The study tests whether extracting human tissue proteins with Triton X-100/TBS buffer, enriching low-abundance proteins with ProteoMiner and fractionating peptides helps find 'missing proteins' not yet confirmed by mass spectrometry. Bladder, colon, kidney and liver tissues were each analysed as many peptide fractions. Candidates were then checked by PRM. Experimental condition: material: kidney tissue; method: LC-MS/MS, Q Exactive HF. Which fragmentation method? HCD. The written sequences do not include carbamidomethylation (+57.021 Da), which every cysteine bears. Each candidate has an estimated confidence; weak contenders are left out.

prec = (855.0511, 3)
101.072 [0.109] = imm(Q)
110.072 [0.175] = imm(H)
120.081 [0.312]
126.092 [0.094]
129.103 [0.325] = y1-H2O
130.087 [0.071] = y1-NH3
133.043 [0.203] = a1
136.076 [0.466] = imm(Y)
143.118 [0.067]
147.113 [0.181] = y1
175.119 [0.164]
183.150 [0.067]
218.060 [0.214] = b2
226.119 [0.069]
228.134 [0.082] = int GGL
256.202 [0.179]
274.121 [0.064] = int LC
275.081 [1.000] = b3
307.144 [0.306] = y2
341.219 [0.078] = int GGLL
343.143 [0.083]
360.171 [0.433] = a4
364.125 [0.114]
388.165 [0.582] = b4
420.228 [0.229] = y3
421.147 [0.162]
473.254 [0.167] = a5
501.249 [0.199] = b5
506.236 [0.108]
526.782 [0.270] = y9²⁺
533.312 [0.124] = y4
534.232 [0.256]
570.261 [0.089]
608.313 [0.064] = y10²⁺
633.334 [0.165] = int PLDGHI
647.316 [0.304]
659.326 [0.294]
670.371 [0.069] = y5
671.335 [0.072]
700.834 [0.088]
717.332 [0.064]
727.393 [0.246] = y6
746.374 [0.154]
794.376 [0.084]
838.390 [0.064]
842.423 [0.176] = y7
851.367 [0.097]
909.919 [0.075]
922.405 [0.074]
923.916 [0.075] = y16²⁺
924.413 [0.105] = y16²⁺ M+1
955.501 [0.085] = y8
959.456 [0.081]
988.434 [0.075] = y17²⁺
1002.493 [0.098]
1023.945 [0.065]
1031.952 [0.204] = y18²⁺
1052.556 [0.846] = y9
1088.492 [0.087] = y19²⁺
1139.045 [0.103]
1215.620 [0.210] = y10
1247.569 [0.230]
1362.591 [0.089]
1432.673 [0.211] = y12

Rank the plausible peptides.
  CGGLLSEGDNQGCYPLDGHILCK [secure, 99%]

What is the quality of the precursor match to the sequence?
theoretical_mz=855.0507; error=+0.5 ppm.